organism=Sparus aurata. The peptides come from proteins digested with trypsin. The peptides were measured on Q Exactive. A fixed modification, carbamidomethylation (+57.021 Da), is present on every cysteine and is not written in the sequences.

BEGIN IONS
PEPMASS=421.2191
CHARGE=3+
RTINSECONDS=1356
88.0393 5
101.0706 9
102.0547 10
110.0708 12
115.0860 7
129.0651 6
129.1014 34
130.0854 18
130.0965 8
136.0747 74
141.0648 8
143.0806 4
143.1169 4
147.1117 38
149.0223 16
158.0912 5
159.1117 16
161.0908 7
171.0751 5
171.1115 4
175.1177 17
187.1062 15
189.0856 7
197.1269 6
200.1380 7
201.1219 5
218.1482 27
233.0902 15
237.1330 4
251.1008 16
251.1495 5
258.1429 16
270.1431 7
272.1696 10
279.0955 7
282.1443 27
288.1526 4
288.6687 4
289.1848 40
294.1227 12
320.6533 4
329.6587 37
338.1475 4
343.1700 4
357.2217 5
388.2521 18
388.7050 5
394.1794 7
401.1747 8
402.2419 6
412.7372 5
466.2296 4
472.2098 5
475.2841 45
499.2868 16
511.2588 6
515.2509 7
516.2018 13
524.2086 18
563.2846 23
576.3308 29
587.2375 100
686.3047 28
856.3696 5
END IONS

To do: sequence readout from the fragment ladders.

The precursor m/z of 421.2191 at charge 3+ translates to a neutral mass of 1260.635 Da.

y-ion series, C-terminus onward, starting at 19.018 (water plus a proton):
y1 147.1117: +128.0939 = K
y2 218.1482: +71.0365 = A
y3 289.1848: +71.0366 = A
y4 388.2521: +99.0673 = V
y5 475.2841: +87.0320 = S
y6 576.3308: +101.0467 = T
Beyond the last y ion, up to the whole peptide (MH+): 685.31 = residues left unassigned

b ladder (N-terminus first), start = proton (1.007):
b(n) 343.1700: +342.1627 = perhaps R + W (order unknown)
b(n) 472.2098: +129.0398 = E
b(n) 587.2375: +115.0277 = D
b(n) 686.3047: +99.0672 = V

Together the steps give [gap 342.1627]EDVTSVAAK, with each open stretch written as its mass.

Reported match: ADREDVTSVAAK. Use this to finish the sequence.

342.1627 = ADR (calculated 342.165)
Peptide mass: 1260.631 Da (calculated).

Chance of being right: 0.99
Peak identities:
y1	147.1117
y2	218.1482
y3	289.1848
y4	388.2521
y5	475.2841
y6	576.3308
y6^2	288.6687
b3	343.1700
b4	472.2098
b5	587.2375
b5^2	294.1227
b6	686.3047
b7^2	394.1794
y1-H2O	129.1014
y1-NH3	130.0854
y2-H2O	200.1380
y2-NH3	201.1219
b8-H2O	856.3696
int AA-CO	115.0860
int AA	143.0806
int VA-CO	143.1169
int SV-CO	159.1117
int TS-CO	161.0908
int TS-H2O	171.0751
int VA	171.1115
int SV	187.1062
int TS	189.0856
int SVA	258.1429
int VTS-H2O	270.1431
int VTS	288.1526
int DRE	401.1747
int DRED	516.2018
immonium D	88.0393
immonium E	102.0547